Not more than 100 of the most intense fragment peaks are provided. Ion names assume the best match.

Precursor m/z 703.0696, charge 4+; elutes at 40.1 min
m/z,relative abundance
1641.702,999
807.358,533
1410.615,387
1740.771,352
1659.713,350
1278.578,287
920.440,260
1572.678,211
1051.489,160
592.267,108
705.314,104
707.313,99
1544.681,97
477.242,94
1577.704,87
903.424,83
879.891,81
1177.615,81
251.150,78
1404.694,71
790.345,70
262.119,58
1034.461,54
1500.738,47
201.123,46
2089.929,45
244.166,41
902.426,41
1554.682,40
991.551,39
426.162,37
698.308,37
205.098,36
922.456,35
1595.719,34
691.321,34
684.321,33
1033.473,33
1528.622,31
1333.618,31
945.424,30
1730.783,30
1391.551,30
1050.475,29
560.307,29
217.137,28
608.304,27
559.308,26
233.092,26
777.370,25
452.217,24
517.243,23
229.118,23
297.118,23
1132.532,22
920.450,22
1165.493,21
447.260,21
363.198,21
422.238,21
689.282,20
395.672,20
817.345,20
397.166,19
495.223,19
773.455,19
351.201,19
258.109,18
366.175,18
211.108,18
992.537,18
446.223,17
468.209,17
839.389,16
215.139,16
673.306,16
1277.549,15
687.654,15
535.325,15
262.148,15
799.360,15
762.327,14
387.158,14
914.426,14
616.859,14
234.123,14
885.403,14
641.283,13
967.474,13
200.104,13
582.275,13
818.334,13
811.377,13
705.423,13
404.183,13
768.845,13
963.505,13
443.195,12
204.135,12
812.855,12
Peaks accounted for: y2 +SR (262.148), y3 +T (363.198), y4 +N (477.242), y5 +D (592.267), y7 +TN (807.358), y7^2 (404.183), y8 +L (920.440), y9 +M (1051.489), b2 +LH (251.150), b3 +D (366.175), b4 +E (495.223), b5 +L (608.304), b8 +TGH (903.424), b8^2 (452.217), b9 +M(ox) (1050.475), b10^2 +L (582.275), b11 +D (1278.578), b12^2 +M (705.314), b13 +Y (1572.678), b14 +S (1659.713), b15^2 +V (879.891), b16^2 +M (945.424), y6-17 (689.282), y7-17 (790.345), y7-17^2 (395.672), y8-18 (902.426), y9-18 (1033.473), y9-17 (1034.461), y9-18^2 (517.243), y10-18 (1132.532), b13-18 (1554.682), b14-64 (1595.719), b14-18 (1641.702), b15-18 (1740.771), a13 (1544.681), int LD-28 (201.123), int LT (215.139), int LD (229.118)
Sequence: LHDELTGHM(ox)LDMYSVMLTNDNTSR (0.99)
Modifications: oxidation on M9
Monoisotopic mass: 2808.2517 Da
Bond coverage: 18 of 23
Precursor neutral mass: 2808.249 Da
Order not shown by the fragments: L1-H2, T6-H8, T18-N19, S23-R24

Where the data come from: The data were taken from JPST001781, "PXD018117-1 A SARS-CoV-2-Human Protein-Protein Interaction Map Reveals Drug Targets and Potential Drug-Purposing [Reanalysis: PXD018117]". Affinity-purification mass spectrometry was used to map physical interactions between 26 SARS-CoV-2 proteins, used as baits, and human host proteins in cultured human cells, to find druggable host factors. Proteins were proteolysed with trypsin. What were the spectra measured on? Q Exactive Plus.